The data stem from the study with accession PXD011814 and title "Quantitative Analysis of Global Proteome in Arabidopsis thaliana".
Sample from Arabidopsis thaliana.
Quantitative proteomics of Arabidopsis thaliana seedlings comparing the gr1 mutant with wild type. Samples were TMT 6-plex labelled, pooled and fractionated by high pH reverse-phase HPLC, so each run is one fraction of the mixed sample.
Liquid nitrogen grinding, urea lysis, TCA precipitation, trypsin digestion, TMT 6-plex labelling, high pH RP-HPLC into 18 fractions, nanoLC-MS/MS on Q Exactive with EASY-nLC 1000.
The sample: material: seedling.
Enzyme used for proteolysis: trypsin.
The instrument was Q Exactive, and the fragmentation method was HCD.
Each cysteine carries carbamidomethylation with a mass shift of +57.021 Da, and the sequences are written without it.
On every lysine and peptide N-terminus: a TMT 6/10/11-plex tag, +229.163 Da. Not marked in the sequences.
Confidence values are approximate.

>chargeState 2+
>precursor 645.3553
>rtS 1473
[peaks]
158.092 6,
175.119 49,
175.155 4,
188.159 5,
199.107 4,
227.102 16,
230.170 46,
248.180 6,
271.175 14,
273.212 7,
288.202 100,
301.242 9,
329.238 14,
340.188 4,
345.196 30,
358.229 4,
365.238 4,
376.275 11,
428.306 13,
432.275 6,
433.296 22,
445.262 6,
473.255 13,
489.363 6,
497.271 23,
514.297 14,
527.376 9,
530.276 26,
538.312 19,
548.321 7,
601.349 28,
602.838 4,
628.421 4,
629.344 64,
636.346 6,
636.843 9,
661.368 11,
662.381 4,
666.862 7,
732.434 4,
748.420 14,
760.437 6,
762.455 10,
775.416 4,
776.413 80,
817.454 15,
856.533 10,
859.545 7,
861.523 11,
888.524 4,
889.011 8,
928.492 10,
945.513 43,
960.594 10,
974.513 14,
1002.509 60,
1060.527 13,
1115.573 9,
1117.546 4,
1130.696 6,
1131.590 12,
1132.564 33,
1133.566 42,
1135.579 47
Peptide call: DQGVFPEIR 99%
PTMs: only the fixed ones; Elemental formula: C55[13C]4H93N14[15N]O17; Monoisotopic mass: 1288.6978 Da; Precursor mass error: -1.4 ppm; Matched intensity: 64%; Bonds covered: 7 of 8; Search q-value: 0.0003; Protein: Large ribosomal subunit protein uL5c (RPL5, O04603); Location: 189-197; Species: Arabidopsis thaliana
Matched peaks: 175.119 -> y1 +R; 288.202 -> y2 +I; 514.297 -> y4 +PE; 661.368 -> y5 +F; 760.437 -> y6 +V; 817.454 -> y7 +G; 945.513 -> y8 +Q; 345.196 -> b1 +D; 473.255 -> b2 +Q; 530.276 -> b3 +G; 629.344 -> b4 +V; 776.413 -> b5 +F; 1002.509 -> b7 +PE; 158.092 -> y1-NH3; 271.175 -> y2-NH3; 497.271 -> y4-NH3; 928.492 -> y8-NH3; 445.262 -> a2; 601.349 -> a4; 748.420 -> a5; 974.513 -> a7; 636.346 -> prec-H2O++; 636.843 -> prec-NH3++; 199.107 -> int(PE-CO); 227.102 -> int(PE); 340.188 -> int(PEI); 230.170 -> whole tag